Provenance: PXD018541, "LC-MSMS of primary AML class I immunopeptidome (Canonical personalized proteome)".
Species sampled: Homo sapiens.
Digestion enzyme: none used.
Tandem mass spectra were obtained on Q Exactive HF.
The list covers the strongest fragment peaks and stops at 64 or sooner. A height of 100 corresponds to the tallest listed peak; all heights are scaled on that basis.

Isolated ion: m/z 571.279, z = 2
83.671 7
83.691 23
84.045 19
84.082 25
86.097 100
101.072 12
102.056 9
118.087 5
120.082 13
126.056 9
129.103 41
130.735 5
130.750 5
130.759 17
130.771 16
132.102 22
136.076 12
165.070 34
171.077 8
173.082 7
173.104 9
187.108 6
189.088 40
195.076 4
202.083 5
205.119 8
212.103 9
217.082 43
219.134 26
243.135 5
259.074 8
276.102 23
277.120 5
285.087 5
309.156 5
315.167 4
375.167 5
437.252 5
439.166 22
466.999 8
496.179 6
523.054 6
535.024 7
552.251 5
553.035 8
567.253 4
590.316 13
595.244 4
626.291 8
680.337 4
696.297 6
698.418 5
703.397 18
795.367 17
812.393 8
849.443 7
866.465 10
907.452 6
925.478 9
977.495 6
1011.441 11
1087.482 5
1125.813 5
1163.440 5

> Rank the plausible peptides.
* M[+15.9949]QYLKENSL [secure, 99%]

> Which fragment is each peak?
86.097 [imm. L/I]; 219.134 [y2]; 84.082 [imm. K-NH3]; 276.102 [b2]; 132.102 [y1]; 439.166 [b3]; 84.045 [imm. E-H2O]; 703.397 [y6]; 590.316 [y5]; 101.072 [imm. Q]; 136.076 [imm. Y]; 866.465 [y7]; 212.103 [b2-CH4SO]; 102.056 [imm. E]; 259.074 [b2-NH3]; 849.443 [y7-NH3]; 977.495 [y8-NH3]; 375.167 [b3-CH4SO]; 552.251 [b4]; 315.167 [y3-H2O]

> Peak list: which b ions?
b2, b3 and b4.